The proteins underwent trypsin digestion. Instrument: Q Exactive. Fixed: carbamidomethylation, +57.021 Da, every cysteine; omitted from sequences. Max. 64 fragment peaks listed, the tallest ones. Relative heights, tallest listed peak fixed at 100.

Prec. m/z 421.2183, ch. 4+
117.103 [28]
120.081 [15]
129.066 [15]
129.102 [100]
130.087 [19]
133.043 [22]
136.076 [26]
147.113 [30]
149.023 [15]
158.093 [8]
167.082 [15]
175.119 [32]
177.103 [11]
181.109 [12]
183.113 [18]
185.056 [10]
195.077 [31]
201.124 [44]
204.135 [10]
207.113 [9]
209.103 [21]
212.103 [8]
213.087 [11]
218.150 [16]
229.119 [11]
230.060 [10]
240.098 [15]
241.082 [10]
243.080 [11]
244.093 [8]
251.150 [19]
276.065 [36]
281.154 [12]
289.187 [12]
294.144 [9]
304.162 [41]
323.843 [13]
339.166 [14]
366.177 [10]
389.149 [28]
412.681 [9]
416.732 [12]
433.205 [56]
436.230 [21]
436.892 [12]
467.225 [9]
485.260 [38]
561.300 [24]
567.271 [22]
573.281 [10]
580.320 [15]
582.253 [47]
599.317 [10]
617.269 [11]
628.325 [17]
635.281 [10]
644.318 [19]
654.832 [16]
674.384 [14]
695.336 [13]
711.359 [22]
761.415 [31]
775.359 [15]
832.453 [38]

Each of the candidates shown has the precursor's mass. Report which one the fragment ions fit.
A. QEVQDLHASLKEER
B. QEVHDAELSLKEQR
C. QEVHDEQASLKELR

A - QEVQDLHASLKEER. b and y ions matched in the spectrum: 12 for A, 1 for B and 1 for C.

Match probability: 99%
Fragment assignments: [(175.119, "y1"), (304.162, "y2"), (433.205, "y3"), (561.300, "y4"), (281.154, "y4²⁺"), (674.384, "y5"), (761.415, "y6"), (832.453, "y7"), (416.732, "y7²⁺"), (485.260, "y8²⁺"), (323.843, "y8³⁺"), (599.317, "y10²⁺"), (158.093, "y1-NH3"), (654.832, "y11-NH3²⁺"), (240.098, "b2-H2O"), (241.082, "b2-NH3"), (339.166, "b3-H2O"), (467.225, "b4-H2O"), (582.253, "b5-H2O"), (695.336, "b6-H2O"), (366.177, "int(DLH)")]
Further peaks fit a co-eluting peptide: VCDLMAHM(+15.99)AAK [z=3] - y1 147.113, y2 218.150, y3 289.187, y5 573.281, y6 644.318, y7 775.359